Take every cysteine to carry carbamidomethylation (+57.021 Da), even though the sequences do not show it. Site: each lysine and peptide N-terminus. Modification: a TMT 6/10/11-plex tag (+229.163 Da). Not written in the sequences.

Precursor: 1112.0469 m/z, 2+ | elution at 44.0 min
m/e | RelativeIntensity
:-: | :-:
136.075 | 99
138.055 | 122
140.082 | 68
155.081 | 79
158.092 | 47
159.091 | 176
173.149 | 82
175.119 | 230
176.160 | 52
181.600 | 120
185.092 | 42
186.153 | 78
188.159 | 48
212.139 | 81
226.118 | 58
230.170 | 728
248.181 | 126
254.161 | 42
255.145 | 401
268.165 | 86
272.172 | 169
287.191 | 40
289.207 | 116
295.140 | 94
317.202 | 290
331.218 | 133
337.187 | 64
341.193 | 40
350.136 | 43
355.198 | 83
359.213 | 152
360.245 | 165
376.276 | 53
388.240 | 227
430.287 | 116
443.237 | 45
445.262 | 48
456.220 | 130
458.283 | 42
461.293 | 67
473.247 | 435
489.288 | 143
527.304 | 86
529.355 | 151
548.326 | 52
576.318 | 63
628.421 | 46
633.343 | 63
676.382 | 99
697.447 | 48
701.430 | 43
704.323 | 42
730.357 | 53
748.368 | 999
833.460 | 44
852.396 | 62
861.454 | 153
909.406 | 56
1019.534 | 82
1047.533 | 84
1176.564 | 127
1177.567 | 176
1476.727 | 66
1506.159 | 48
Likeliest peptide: SATSGDIWPGLSAYDNSPR (99%)
Formula: C94[13C]4H148N25[15N]O33
Calculated mass: 2222.0807 Da
Precursor error: -0.6 ppm
Matched intensity: 71%
Bonds covered: 12 of 18
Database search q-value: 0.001
Precursor neutral mass: 2222.079 Da
Peak labels: immonium Y (136.075), internal PG (155.081), y1-NH3 (158.092), immonium W (159.091), y1 (175.119), internal SP (185.092), whole tag (230.170), y2-H2O (254.161), y2-NH3 (255.145), internal PGL (268.165), y2 (272.172), a1 (289.207), b1 (317.202), y3-H2O (341.193), internal AYD (350.136), internal PGLS (355.198), a2 (360.245), b2 (388.240), y4-NH3 (456.220), a3 (461.293), y4 (473.247), b3 (489.288), a4 (548.326), b4 (576.318), b5 (633.343), b6-H2O (730.357), b6 (748.368), a7 (833.460), b7 (861.454), y8 (909.406), a8 (1019.534), b8 (1047.533), y11 (1176.564), y11 13C (1177.567)

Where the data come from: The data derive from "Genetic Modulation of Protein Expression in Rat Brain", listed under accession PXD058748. Biological source: Rattus norvegicus. Recorded for this sample: material: whole brain. Protease: trypsin. These are HCD spectra acquired on Orbitrap Fusion.